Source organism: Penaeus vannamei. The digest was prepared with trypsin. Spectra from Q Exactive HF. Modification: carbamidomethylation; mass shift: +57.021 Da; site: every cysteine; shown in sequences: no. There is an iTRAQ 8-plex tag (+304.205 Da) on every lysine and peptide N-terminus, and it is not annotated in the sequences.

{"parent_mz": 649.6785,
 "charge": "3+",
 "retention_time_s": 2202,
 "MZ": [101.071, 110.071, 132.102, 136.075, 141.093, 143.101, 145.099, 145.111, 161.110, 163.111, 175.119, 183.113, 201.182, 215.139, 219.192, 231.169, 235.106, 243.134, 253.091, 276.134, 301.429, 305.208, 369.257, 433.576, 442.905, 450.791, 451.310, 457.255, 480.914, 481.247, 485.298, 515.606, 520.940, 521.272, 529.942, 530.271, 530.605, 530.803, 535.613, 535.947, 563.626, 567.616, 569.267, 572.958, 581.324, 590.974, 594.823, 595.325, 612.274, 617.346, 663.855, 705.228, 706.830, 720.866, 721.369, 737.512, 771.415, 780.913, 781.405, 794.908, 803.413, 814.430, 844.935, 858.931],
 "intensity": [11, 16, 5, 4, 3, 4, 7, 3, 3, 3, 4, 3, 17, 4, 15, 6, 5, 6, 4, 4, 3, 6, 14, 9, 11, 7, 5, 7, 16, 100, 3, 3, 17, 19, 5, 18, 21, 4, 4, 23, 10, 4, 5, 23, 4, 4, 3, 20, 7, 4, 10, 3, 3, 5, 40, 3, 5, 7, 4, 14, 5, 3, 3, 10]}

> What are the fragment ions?
132.102 [y(1) +L] | 231.169 [y(2) +V] | 737.512 [b(1) +K] | 369.257 [b(1)²⁺] | 450.791 [b(2)²⁺ +Y] | 530.803 [b(3)²⁺ +C] | 595.325 [b(4)²⁺ +E] | 663.855 [b(5)²⁺ +H] | 721.369 [b(6)²⁺ +D] | 794.908 [b(7)²⁺ +F] | 858.931 [b(8)²⁺ +Q] | 101.071 [immonium Q] | 110.071 [immonium H] | 136.075 [immonium Y]

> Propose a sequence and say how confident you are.
KYCEHDFQVL
Confidence: high, 99%